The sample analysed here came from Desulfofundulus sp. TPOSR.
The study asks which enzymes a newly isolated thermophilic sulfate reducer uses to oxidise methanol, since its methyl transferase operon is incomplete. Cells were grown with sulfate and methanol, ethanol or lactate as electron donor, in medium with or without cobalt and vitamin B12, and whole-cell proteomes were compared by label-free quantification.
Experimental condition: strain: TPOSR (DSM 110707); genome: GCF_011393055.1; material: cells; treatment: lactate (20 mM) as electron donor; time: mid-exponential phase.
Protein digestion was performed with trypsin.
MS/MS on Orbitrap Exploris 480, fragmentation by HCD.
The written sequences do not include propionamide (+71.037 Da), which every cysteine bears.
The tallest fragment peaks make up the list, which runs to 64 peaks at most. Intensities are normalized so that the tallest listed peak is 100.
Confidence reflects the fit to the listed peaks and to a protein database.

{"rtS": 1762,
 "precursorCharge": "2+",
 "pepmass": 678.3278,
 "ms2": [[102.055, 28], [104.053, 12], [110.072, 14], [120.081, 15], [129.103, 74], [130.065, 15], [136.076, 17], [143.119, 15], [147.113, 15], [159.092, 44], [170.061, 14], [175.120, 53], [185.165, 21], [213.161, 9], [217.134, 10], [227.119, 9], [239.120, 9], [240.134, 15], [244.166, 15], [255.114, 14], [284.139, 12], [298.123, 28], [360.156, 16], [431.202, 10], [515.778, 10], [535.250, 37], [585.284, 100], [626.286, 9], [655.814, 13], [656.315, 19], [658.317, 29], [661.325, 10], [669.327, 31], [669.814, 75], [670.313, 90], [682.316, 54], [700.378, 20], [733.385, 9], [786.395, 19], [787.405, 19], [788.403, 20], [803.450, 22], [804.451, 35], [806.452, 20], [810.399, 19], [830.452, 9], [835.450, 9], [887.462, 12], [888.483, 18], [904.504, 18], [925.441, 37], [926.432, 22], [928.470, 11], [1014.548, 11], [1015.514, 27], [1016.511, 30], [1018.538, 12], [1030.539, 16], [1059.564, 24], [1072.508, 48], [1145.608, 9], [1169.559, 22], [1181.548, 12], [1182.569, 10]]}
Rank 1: WPFDKFSSADR 99%
PTMs: none; Elemental formula: C63H86N16O18; Monoisotopic mass: 1354.6306 Da; Precursor error: +7.7 ppm; Matched intensity: 44%; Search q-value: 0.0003; From protein: Carbamoyl phosphate synthase large chain (carB, A0A1M6J1Q2); Residues: 360-370; Measured neutral mass: 1354.641 Da
Explained peaks: 175.12 [y1] | 535.25 [y5] | 682.32 [y6] | 925.44 [y8] | 1072.51 [y9] | 1169.56 [y10] | 585.28 [y10^2] | 284.14 [b2] | 431.20 [b3] | 656.32 [b5-H2O] | 669.33 [parent-H2O^2] | 669.81 [parent-NH3^2] | 360.16 [int(PFD)] | 120.08 [immonium F] | 159.09 [immonium W] | 670.31 [parent-NH3^2 isotope]